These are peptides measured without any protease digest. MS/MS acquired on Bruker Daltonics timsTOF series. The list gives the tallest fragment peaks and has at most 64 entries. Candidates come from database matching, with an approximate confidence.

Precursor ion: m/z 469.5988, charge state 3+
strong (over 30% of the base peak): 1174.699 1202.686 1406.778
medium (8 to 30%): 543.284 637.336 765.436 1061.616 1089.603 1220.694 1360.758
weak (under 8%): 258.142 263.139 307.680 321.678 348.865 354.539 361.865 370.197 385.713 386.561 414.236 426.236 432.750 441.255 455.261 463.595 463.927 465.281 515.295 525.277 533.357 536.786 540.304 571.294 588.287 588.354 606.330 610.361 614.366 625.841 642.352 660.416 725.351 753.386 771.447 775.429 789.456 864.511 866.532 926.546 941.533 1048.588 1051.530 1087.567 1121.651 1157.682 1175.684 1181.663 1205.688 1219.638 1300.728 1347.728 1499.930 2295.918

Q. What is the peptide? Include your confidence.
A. REKEVKRYLW
Confidence: 0.99

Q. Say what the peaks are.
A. 637.336 [y4] | 765.436 [y5] | 864.511 [y6] | 432.750 [y6^2] | 1121.651 [y8] | 625.841 [y9^2] | 414.236 [b3] | 543.284 [b4] | 642.352 [b5] | 321.678 [b5^2] | 926.546 [b7] | 1089.603 [b8] | 1202.686 [b9] | 525.277 [b4-18] | 263.139 [b4-18^2] | 455.261 [b7-17^2] | 536.786 [b8-17^2] | 515.295 [a4] | 1061.616 [a8] | 1174.699 [a9] | 463.595 [precursor-18^3] | 463.927 [precursor-17^3] | 1406.778 [precursor] | 1175.684 [a9 M+1]

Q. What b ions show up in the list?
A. b3, b4, b5, b7, b8 and b9.

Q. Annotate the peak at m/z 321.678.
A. The identity of the m/z 321.678 peak is b5^2: the first 5 residues (REKEV), charge 2+.

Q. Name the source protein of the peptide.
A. E3 ubiquitin-protein ligase RNF213 (RNF213, Q63HN8), residues 582 to 591.

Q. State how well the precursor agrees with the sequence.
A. Calc. m/z 469.6016, error -6.0 ppm.